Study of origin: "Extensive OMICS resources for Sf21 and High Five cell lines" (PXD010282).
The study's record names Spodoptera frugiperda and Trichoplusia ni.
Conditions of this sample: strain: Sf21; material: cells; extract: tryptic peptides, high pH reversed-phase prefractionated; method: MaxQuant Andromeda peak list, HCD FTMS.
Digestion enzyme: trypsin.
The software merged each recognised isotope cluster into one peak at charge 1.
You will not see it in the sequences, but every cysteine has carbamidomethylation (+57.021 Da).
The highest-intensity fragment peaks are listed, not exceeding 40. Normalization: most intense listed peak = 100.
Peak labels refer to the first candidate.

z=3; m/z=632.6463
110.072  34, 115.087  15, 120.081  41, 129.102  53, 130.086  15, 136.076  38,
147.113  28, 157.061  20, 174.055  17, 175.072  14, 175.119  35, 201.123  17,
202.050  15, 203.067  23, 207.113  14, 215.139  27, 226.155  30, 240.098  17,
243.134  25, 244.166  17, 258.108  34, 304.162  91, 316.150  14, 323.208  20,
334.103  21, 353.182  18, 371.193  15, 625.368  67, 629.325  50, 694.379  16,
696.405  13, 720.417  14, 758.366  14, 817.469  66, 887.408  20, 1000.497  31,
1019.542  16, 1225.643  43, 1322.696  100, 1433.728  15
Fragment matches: 175.072: a2; 175.119: y1; 203.067: b2; 304.162: y2; 316.150: b3; 323.208: int PPK; 629.325: y5; 694.379: int PPKLEE; 758.366: y6; 887.408: y7; 1000.497: y8; 1225.643: y10; 1322.696: y11; 1433.728: y12-H2O
Match: SDLEEPPKLEEPLDER (almost certain)
Modifications: none; Precursor error: +0.6 ppm; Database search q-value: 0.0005; Protein: Chromodomain-helicase-DNA-binding protein Mi-2 homolog isoform X1 (LOC118266664, A0A2H1WZF7); Species: Spodoptera frugiperda; Precursor neutral mass: 1894.917 Da